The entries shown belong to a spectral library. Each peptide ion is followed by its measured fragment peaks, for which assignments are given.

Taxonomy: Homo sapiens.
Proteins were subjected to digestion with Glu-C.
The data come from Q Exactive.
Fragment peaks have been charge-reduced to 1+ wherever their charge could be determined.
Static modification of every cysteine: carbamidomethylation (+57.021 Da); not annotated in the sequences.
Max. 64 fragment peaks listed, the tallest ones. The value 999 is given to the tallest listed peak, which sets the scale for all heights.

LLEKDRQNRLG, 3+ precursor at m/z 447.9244
102.055 11 immonium E
120.081 31
129.102 66
148.061 12
183.077 11
199.181 199 a2
215.139 14 internal LE-CO
227.175 33 b2
240.134 12
243.134 10 internal LE
283.150 14
309.171 29
361.026 18
362.026 36
382.697 17
391.704 12
485.265 28 y8-NH3 2+
485.772 11
549.295 58 y9-H2O 2+
583.303 46
587.324 14 y5
635.346 34
743.427 135 y6
841.429 14 y7-NH3
858.453 39 y7
927.478 16
986.550 232 y8
1040.561 26
1080.553 36
1098.571 114 y9-NH3
1115.592 999 y9
1192.655 15
1211.651 73 y10-NH3
1228.677 875 y10
1341.760 107 precursor
Estimated probability: 99%

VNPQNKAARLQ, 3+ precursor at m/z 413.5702
86.097 67 immonium L/I
87.056 31 immonium N
101.071 37 immonium Q
102.055 17
107.967 74
110.060 24
110.072 49
115.087 105
127.087 61
129.102 122
130.050 31 y1-NH3
141.102 24
147.076 57 y1
169.097 223
186.124 83 a2
187.144 17
192.944 17
195.076 17
197.092 166 b2-NH3
198.124 74 internal PQ-CO
208.876 34
209.091 17
211.155 21
214.119 174 b2
226.119 283 internal PQ
243.145 42 internal NK
260.160 26 y2
301.161 25
322.150 17
323.134 25
340.161 76 internal NPQ
343.209 37
383.719 25
386.251 287
396.234 22
416.261 50 y3
447.251 24
447.746 22
455.765 114
468.255 22 internal PQNK
487.299 166 y4
504.289 20
539.293 16 internal PQNKA
558.336 353 y5
686.430 123 y6
783.448 63 y7-NH3
796.485 64
800.473 404 y7
851.520 17
862.488 16
879.514 27
897.526 20
911.508 277 y8-NH3
928.532 121 y8
939.501 27
939.510 34
990.548 156
1008.559 187 y9-NH3
1025.584 999 y9
1088.548 19
1104.584 27
1105.573 44
1122.601 70 y10-NH3
1139.628 116 y10
Estimated probability: 99%

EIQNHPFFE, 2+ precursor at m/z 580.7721
84.045 242 immonium E-H2O
85.011 102
86.097 257 immonium L/I
92.017 181
101.071 197 immonium Q
102.055 251 a1
110.071 120 immonium H
120.081 999 immonium F
129.066 86
129.102 82
130.050 153 y1-H2O
133.043 88
144.048 60
148.060 602 y1
151.021 44
160.043 169
176.020 134
178.053 570
180.049 91
197.128 420
201.123 185
210.025 301
212.021 118
212.040 70
213.643 205
215.139 715 a2
217.133 83 internal PF-CO
225.123 133 b2-H2O
235.119 77 internal HP
243.133 55 b2
245.128 86 internal PF
252.109 107 internal NH
260.042 731
262.037 128
276.155 46
278.050 187
295.129 395 y2
352.048 61
353.182 106 b3-H2O
362.156 55
363.140 69
380.168 146 internal QNH
392.197 66 internal PFF
468.236 56
539.250 221 y4
559.260 54
576.288 135
596.293 102
604.282 273 b5-H2O
607.262 79
622.291 61 b5
658.298 54 y5-H2O
701.335 47 b6-H2O
754.328 94
790.351 83 y6
803.383 55
820.409 165
831.377 72
848.403 347 b7-H2O
866.413 99 b7
900.398 57 y7-H2O
901.386 177 y7-NH3
918.408 83 y7
967.476 77
Estimated probability: 99%